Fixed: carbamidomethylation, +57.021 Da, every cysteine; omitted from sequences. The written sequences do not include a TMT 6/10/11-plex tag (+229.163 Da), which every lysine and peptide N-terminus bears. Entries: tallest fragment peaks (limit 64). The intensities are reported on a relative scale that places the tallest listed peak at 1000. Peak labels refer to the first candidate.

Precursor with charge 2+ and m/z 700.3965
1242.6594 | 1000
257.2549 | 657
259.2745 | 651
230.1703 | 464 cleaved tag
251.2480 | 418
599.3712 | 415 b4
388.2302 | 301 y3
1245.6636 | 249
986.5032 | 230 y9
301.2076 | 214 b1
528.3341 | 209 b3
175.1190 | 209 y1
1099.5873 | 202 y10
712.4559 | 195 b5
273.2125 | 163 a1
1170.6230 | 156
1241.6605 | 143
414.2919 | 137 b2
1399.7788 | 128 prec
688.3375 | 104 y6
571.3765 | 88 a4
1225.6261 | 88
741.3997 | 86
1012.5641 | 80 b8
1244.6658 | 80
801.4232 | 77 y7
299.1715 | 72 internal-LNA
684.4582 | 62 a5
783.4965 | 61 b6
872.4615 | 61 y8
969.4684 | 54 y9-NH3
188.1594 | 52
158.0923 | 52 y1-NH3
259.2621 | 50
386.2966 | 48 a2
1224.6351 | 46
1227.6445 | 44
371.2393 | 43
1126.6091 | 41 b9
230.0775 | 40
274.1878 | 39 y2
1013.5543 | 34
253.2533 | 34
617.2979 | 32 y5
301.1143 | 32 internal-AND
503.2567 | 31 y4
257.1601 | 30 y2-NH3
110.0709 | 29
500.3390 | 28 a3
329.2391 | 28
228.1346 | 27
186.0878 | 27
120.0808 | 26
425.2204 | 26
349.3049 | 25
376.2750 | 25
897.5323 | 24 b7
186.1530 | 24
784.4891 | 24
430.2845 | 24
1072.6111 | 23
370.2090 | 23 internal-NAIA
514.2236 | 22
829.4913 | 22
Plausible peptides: {"ALNAIANDNVR": "firm"}
Theoretical neutral mass: 1398.7782 Da
Mass error: +0.2 ppm
Bond coverage: 10 of 10
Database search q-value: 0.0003
Source protein: Filamin (MGAL_10B000650, A0A8B6DL76)
Position in protein: 92-102
Species: Mytilus galloprovincialis
Order not fixed by the main ion series: none

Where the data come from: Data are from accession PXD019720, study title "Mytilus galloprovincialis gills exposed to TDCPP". Species sampled: Mytilus galloprovincialis. Sample conditions: run type: fraction series; material: gills; mixed conditions: control, solvent control (acetone) and TDCPP 10 µg/L at 7 and 28 days; extract: high pH reversed-phase peptide fraction; fraction: fraction 4. Protease used: trypsin. Measurements were performed with LTQ Orbitrap Elite as the instrument.